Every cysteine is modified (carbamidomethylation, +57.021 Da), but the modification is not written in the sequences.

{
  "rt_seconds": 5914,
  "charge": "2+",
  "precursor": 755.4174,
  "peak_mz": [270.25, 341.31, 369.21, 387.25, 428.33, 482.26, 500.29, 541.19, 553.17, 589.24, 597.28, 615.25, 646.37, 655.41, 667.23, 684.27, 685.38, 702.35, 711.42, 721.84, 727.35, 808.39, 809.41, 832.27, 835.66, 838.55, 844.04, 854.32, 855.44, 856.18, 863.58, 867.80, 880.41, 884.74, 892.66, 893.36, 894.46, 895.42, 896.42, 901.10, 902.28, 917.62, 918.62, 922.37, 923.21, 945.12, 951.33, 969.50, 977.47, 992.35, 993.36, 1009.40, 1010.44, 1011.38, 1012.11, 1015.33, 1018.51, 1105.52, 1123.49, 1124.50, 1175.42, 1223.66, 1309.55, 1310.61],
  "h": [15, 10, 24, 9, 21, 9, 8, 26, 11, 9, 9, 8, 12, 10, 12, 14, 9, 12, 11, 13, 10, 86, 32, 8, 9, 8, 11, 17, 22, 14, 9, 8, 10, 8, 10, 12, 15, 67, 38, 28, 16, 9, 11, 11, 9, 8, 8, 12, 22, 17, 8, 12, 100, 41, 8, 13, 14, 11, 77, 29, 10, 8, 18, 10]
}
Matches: {"SISVIDSPGILSGEK(+8)": 0.99}
Mods: a heavy SILAC label on K15; Molecular formula: C59[13C]6H112N14[15N]2O24; Theoretical neutral mass: 1508.8177 Da; Explained intensity: 58%; Cleavages seen: 7 of 14; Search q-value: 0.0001; Organism: Homo sapiens; Residues whose order the peaks leave open: S1-I2, S3-V4, G9-I10, L11-K15
Peak labels: {"541.19": "y5", "711.42": "y7", "808.39": "y8", "895.42": "y9", "1010.44": "y10", "1123.49": "y11", "1309.55": "y13", "655.41": "y13^2", "387.25": "b4", "500.29": "b5", "615.25": "b6", "702.35": "b7", "969.50": "b10", "1105.52": "y11-H2O", "369.21": "b4-H2O", "482.26": "b5-H2O", "597.28": "b6-H2O", "684.27": "b7-H2O", "951.33": "b10-H2O", "809.41": "y8 iso1", "896.42": "y9 iso1", "1011.38": "y10 iso1", "1124.50": "y11 iso1", "1310.61": "y13 iso1"}

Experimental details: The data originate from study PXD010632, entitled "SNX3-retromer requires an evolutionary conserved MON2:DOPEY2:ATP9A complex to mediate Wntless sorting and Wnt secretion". The sample under study is from Homo sapiens. Sample conditions: strain: RPE-1; material: cell lysate; extract: GFP nanotrap immunoprecipitation; silac channels: GFP (light), GFP-SNX3 (medium), GFP-SNX12 (heavy). Cleaved with trypsin. Setup: LTQ Orbitrap Velos, CID. MS2 resolution: low (0.5 m/z tolerance).